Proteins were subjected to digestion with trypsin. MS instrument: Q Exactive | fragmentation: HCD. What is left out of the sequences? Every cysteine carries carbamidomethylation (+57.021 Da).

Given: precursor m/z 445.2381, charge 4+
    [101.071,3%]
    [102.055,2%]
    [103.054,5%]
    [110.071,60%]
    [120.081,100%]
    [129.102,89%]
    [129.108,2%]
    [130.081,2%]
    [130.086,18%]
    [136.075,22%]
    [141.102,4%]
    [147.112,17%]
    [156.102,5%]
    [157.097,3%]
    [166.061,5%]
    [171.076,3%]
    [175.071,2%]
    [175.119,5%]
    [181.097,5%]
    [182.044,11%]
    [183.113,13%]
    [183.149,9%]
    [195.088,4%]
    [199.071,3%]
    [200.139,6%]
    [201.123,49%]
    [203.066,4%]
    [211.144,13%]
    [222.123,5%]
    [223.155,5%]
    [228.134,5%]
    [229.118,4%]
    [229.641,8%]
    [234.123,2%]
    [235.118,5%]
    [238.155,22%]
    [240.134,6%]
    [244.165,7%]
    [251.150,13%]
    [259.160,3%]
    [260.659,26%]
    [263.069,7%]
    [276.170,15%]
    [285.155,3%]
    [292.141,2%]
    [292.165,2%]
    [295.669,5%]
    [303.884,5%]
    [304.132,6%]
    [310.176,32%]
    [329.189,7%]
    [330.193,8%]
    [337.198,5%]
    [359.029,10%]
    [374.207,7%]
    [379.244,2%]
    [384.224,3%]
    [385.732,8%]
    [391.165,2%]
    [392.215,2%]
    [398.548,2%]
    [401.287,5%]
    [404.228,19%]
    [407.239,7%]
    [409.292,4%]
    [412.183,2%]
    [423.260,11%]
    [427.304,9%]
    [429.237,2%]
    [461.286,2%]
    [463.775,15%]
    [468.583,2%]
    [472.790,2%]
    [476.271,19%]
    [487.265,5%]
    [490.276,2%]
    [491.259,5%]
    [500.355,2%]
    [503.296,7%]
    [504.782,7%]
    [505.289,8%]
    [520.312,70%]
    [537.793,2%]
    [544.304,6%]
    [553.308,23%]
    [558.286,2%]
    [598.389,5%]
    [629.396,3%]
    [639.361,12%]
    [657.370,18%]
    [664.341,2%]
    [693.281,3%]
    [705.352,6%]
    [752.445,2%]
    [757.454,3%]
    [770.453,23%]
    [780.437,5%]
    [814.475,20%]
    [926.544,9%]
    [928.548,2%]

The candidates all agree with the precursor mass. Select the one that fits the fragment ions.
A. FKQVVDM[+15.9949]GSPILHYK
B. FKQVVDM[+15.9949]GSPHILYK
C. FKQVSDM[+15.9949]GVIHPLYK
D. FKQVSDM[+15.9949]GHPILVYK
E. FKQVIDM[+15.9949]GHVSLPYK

Best fit: C
Matched b and y ion counts: 7 for A, 8 for B, 16 for C, 9 for D and 7 for E.

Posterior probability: 99%
Annotation: 101.071 = immonium Q, 110.071 = immonium H, 120.081 = immonium F, 129.102 = y1-H2O, 130.086 = y1-NH3, 136.075 = immonium Y, 147.112 = y1, 157.097 = internal-GV, 175.071 = internal-SD-CO, 183.149 = internal-PL-CO, 200.139 = internal-QV-CO, 203.066 = internal-SD, 211.144 = internal-PL, 223.155 = internal-IH-CO, 228.134 = internal-QV, 235.118 = internal-HP, 251.150 = internal-IH, 260.659 = y4 2+, 263.069 = internal-DM[+15.9949], 276.170 = b2, 292.165 = y2-H2O, 295.669 = b5 2+, 304.132 = internal-M[+15.9949]GV, 310.176 = y2, 329.189 = y5 2+, 374.207 = internal-PLY, 385.732 = y6 2+, 404.228 = b3, 407.239 = internal-GVIH, 423.260 = y3, 429.237 = precursor-CH4SO 4+, 461.286 = internal-IHPL, 463.775 = y8 2+, 503.296 = b4, 520.312 = y4, 657.370 = y5, 705.352 = b6, 770.453 = y6, 926.544 = y8